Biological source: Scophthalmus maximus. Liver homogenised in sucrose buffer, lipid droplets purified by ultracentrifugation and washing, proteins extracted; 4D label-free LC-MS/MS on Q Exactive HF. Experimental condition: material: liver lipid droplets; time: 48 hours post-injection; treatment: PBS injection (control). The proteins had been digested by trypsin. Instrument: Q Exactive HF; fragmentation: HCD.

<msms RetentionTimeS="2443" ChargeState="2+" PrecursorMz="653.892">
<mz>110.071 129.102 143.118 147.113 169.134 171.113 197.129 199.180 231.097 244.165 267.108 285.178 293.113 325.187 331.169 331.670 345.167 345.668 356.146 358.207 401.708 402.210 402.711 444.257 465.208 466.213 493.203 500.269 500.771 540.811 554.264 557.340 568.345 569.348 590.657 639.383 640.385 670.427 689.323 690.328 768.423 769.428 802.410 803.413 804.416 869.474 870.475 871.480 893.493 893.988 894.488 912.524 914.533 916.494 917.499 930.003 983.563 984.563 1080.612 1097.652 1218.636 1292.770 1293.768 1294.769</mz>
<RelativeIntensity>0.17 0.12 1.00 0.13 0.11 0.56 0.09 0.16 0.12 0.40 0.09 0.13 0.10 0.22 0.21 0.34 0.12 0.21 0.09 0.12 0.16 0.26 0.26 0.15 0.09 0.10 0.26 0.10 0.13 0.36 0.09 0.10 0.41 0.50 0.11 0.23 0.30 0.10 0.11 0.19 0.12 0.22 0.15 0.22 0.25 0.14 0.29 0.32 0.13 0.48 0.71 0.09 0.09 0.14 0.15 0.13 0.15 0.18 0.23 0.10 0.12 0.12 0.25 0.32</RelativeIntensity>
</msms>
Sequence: ILPANQIIPTAR
Posterior probability: 0.85
Modified residues: none; Share of listed intensity explained: 11%; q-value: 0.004; Source protein: Carboxypeptidase A1 (LOC118315225, A0A8D3BL24); Location: 394-405; Protein's organism: Scophthalmus maximus; Cleavage: one end was not made by the enzyme
What each peak is: 199.180 a2, 444.257 y4, 540.811 y10++, 557.340 y5, 670.427 y6, 912.524 y8, 983.563 y9, 984.563 y9 M+1, 1080.612 y10